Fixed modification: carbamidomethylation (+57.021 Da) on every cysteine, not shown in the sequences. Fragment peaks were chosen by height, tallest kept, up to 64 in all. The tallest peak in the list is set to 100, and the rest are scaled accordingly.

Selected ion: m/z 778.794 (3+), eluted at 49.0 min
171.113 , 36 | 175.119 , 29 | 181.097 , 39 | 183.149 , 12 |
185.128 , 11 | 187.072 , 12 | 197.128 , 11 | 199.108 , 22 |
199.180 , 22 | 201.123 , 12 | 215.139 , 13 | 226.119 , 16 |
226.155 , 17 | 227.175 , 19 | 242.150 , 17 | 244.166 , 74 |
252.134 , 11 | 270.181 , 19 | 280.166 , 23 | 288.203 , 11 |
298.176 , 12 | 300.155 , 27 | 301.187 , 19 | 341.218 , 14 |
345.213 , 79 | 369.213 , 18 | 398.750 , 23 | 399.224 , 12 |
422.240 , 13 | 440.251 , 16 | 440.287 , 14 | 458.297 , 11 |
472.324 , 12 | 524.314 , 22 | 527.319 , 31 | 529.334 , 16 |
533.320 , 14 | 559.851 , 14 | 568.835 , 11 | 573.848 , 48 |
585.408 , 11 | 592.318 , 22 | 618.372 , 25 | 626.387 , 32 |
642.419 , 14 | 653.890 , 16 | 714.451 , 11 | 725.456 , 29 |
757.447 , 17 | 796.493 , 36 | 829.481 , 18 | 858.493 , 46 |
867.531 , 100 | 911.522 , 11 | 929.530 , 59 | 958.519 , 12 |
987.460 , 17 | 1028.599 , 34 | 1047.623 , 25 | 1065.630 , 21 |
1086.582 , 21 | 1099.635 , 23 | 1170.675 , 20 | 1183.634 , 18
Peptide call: KVEAVVVAAPTVAAVATDIALTPK
Reliability: firm
Competing matches: -
Modifications: none
Chemical formula: C106H184N26O32
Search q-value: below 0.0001
Species: Aliivibrio salmonicida
Residues whose order the peaks leave open: K1-V5, P10-T11, P23-K24
What each peak is:
171.113 , 36 <int AV> | 175.119 , 29 <?> | 181.097 , 39 <int PT-H2O> | 183.149 , 12 <?> |
185.128 , 11 <int IA> | 187.072 , 12 <?> | 197.128 , 11 <int LT-H2O> | 199.108 , 22 <int PT> |
199.180 , 22 <?> | 201.123 , 12 <int TV> | 215.139 , 13 <int LT> | 226.119 , 16 <?> |
226.155 , 17 <y2-H2O> | 227.175 , 19 <?> | 242.150 , 17 <int VAA> | 244.166 , 74 <y2> |
252.134 , 11 <?> | 270.181 , 19 <int AVV> | 280.166 , 23 <int PTV-H2O> | 288.203 , 11 <?> |
298.176 , 12 <int PTV> | 300.155 , 27 <int VEA> | 301.187 , 19 <?> | 341.218 , 14 <int VVAA> |
345.213 , 79 <y3> | 369.213 , 18 <int APTV> | 398.750 , 23 <b8++> | 399.224 , 12 <int VEAV> |
422.240 , 13 <?> | 440.251 , 16 <int PTVAA> | 440.287 , 14 <y4-H2O> | 458.297 , 11 <y4> |
472.324 , 12 <?> | 524.314 , 22 <b11-H2O++> | 527.319 , 31 <b5> | 529.334 , 16 <y5> |
533.320 , 14 <b11++> | 559.851 , 14 <?> | 568.835 , 11 <?> | 573.848 , 48 <b12-H2O++> |
585.408 , 11 <?> | 592.318 , 22 <?> | 618.372 , 25 <b13++> | 626.387 , 32 <b6> |
642.419 , 14 <y6> | 653.890 , 16 <b14++> | 714.451 , 11 <?> | 725.456 , 29 <b7> |
757.447 , 17 <y7> | 796.493 , 36 <b8> | 829.481 , 18 <?> | 858.493 , 46 <y8> |
867.531 , 100 <b9> | 911.522 , 11 <y9-H2O> | 929.530 , 59 <y9> | 958.519 , 12 <?> |
987.460 , 17 <?> | 1028.599 , 34 <y10> | 1047.623 , 25 <b11-H2O> | 1065.630 , 21 <b11> |
1086.582 , 21 <?> | 1099.635 , 23 <y11> | 1170.675 , 20 <y12> | 1183.634 , 18 <?>

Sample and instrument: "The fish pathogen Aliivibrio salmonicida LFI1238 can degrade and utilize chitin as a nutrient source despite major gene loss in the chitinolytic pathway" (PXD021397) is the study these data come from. This one is from Aliivibrio salmonicida LFI1238. Experimental condition: strain: LFI1238; medium: minimal medium with 1% beta-chitin as sole carbon source; time: mid-exponential phase. Protein cleavage by trypsin. Instrument: Q Exactive (fragmentation by HCD).